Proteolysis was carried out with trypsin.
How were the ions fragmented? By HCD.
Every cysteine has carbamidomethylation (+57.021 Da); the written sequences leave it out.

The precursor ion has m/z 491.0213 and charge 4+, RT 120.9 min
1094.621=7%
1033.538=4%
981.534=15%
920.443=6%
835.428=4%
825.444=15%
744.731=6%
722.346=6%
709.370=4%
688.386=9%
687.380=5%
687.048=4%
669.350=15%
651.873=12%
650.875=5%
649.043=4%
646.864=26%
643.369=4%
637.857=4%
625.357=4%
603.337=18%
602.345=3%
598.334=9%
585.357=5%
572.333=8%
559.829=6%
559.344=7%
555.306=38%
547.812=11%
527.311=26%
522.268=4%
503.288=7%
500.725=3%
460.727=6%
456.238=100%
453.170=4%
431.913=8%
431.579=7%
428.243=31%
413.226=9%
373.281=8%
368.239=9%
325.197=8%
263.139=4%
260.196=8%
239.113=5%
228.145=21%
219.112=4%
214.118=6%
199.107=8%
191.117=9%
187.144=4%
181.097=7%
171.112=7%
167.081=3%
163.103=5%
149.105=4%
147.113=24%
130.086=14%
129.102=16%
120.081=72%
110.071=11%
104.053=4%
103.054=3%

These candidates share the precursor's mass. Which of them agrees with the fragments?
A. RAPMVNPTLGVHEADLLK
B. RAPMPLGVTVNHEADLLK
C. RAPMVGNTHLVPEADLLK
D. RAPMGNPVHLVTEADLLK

Candidate A: RAPMVNPTLGVHEADLLK. The matched b and y ions number 20 for A, 12 for B, 11 for C and 10 for D.

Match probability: 99%
Annotation: 147.113 y(1), 260.196 y(2), 373.281 y(3), 187.144 y(3)++, 559.344 y(5), 688.386 y(6), 825.444 y(7), 413.226 y(7)++, 981.534 y(9), 1094.621 y(10), 547.812 y(10)++, 598.334 y(11)++, 646.864 y(12)++, 431.579 y(12)+++, 228.145 b(2), 325.197 b(3), 163.103 b(3)++, 456.238 b(4), 555.306 b(5), 669.350 b(6), 129.102 y(1)-H2O, 130.086 y(1)-NH3, 637.857 y(12)-H2O++, 428.243 a(4), 527.311 a(5), 171.112 LG internal, 181.097 PT-H2O internal, 199.107 PT internal, 214.118 VN internal, 453.170 HEAD internal, 104.053 imm M, 110.071 imm H, 431.913 y(12)+++ 13C